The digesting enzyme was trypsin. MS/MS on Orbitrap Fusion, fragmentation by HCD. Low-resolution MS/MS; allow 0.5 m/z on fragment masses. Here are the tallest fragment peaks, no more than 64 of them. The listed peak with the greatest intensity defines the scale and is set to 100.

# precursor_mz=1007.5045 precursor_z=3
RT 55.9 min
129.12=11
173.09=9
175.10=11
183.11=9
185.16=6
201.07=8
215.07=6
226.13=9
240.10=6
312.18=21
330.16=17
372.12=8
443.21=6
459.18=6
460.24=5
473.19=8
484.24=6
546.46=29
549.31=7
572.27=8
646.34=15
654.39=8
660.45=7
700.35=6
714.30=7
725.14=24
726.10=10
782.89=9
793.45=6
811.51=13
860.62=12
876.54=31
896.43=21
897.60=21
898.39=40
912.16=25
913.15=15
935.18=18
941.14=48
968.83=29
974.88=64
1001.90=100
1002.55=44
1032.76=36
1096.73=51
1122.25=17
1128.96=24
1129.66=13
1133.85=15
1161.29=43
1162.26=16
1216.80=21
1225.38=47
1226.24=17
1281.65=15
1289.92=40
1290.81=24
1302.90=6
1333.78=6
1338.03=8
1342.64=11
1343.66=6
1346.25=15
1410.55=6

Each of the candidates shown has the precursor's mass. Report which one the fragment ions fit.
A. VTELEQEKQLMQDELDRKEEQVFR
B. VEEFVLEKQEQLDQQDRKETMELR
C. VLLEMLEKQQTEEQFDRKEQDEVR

Option A, VTELEQEKQLMQDELDRKEEQVFR. For the b and y ions, the match counts are 21 for A, 4 for B and 7 for C.

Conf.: 99%
Ion assignments:
- 175.10: y1
- 549.31: y4
- 546.46: y8++
- 725.14: y11++
- 782.89: y12++
- 912.16: y14++
- 646.34: y15+++
- 1032.76: y16++
- 1096.73: y17++
- 1161.29: y18++
- 1225.38: y19++
- 1289.92: y20++
- 1346.25: y21++
- 1410.55: y22++
- 941.14: y22+++
- 974.88: y23+++
- 201.07: b2
- 330.16: b3
- 443.21: b4
- 572.27: b5
- 700.35: b6
- 183.11: b2-H2O
- 312.18: b3-H2O
- 173.09: a2
- 1001.90: prec-H2O+++